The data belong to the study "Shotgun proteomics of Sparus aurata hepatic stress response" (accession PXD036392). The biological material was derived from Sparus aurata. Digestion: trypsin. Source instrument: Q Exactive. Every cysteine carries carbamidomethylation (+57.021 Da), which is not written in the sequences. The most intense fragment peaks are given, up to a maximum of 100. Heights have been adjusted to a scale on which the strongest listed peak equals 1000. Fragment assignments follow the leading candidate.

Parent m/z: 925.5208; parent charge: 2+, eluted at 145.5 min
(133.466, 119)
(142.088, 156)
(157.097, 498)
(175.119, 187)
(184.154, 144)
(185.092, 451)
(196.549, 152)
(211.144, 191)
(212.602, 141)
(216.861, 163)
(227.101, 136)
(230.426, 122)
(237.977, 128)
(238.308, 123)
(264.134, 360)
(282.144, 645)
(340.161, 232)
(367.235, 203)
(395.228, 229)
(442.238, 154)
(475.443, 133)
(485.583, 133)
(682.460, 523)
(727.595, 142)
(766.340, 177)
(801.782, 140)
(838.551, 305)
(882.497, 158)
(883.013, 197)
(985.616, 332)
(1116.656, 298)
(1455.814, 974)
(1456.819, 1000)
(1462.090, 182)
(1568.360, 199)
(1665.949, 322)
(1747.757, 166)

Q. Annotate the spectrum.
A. y1 +R (175.12), y6 (682.46), y8 +GV (838.55), y9 +F (985.62), y10 +M (1116.66), y13 +PNQ (1455.81), y15 +PL (1665.95), b2 +SP (185.09), b3 +P (282.14), b4 +L (395.23), b3-H2O (264.13), a2 (157.10), a4 (367.24), int. PL (211.14), int. PNQ (340.16), y13 isotope (1456.82)

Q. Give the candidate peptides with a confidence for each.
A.
#1 SPPLPNQMFGVPLALLR: 0.99

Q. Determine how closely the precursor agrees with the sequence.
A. Against the calculated m/z of 925.5215, the error is -0.7 ppm.

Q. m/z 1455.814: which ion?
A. m/z 1455.814 is due to y13, that is, the last 13 residues (PNQMFGVPLALLR), charge 1+.

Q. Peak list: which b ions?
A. b2, b3 and b4.

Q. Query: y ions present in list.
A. y1, y6, y8, y9, y10, y13 and y15.